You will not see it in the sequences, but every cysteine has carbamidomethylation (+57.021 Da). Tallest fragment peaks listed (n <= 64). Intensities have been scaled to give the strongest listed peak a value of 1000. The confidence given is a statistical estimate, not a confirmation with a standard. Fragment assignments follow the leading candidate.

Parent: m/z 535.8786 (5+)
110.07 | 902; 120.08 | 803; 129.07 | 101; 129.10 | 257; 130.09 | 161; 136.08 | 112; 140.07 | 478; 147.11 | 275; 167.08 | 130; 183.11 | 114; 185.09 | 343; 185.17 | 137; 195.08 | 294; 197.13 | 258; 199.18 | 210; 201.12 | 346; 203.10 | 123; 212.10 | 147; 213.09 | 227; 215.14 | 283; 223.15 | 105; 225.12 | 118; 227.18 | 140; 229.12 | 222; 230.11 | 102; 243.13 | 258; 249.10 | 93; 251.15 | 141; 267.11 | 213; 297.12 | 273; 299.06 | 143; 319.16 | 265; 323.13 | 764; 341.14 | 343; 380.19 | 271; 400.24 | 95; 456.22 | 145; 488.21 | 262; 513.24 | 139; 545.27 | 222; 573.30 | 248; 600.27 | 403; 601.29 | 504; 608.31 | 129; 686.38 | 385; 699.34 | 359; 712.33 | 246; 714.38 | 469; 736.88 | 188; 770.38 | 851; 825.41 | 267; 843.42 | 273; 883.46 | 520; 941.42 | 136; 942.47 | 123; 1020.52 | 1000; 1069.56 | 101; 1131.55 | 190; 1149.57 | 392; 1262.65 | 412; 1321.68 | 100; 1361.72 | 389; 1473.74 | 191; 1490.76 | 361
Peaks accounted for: 147.11 y1 | 319.16 y3 | 456.22 y4 | 513.24 y5 | 600.27 y6 | 699.34 y7 | 770.38 y8 | 883.46 y9 | 1020.52 y10 | 1149.57 y11 | 1262.65 y12 | 1361.72 y13 | 1490.76 y14 | 129.10 y1-H2O | 130.09 y1-NH3 | 1131.55 y11-H2O | 1473.74 y14-NH3 | 736.88 y14-H2O^2 | 213.09 b2-H2O | 341.14 b3-H2O | 941.42 b8-H2O | 203.10 a2 | 197.13 internal LT-H2O | 199.18 internal LL-CO | 201.12 internal DL-CO | 212.10 internal TQ-H2O | 215.14 internal LT | 223.15 internal HL-CO | 225.12 internal LE-H2O | 227.18 internal LL | 229.12 internal DL | 230.11 internal TQ | 243.13 internal LE | 249.10 internal EH-H2O | 251.15 internal HL | 267.11 internal EH | 380.19 internal IEH | 488.21 internal TDRD | 110.07 imm H
Best hit: ETQLTDRDLLEVIEHLAVSGHGDK
Confidence: 99%
Theoretical neutral mass: 2674.3562 Da | Precursor neutral mass: 2674.357 Da | Residues whose order the peaks leave open: E1-L10, G22-D23

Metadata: Species listed for the study: Spodoptera frugiperda and Trichoplusia ni. The sample: strain: Sf21; material: cells; extract: tryptic peptides, high pH reversed-phase prefractionated; method: MaxQuant Andromeda peak list, HCD FTMS. Cleaved with trypsin. Processing: isotope clusters collapsed and converted to charge 1; other peaks left as measured.